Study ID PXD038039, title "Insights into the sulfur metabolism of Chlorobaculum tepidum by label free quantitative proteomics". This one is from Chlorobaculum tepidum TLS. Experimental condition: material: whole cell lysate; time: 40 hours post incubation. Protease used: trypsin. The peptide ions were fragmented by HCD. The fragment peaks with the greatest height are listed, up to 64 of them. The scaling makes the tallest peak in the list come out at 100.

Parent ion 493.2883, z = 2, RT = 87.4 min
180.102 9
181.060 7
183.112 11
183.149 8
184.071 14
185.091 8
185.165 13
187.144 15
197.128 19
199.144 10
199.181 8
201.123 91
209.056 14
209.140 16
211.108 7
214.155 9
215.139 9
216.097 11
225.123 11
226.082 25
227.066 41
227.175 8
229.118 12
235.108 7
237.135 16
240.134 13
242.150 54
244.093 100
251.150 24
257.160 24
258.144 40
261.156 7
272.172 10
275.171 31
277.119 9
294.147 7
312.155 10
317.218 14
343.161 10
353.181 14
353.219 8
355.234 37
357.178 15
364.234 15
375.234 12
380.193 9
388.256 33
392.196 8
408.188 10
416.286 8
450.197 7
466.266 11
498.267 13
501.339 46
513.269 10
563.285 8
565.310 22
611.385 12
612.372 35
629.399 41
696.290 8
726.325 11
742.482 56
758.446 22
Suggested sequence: DQLQLLQK
Match confidence: near certain
Theoretical neutral mass: 984.5604 Da; Precursor error: +1.7 ppm; Intensity explained: 44%; Bonds covered: 5 of 7; Protein: Pentapeptide repeat family protein (CT2067, Q8KAT8); Residues: 29-36; Taxon: Chlorobaculum tepidum; Precursor neutral mass: 984.562 Da; Order not shown by the fragments: D1-Q2, Q7-K8
Peak labels: a2+ at 216.097 | b2-H2O+ at 226.082 | b2-NH3+ at 227.066 | b2+ at 244.093 | y2-H2O+ at 257.160 | y2-NH3+ at 258.144 | y2+ at 275.171 | internal-LQL at 355.234 | b3+ at 357.178 | y3+ at 388.256 | y4+ at 501.339 | y5-NH3+ at 612.372 | y5+ at 629.399 | y6+ at 742.482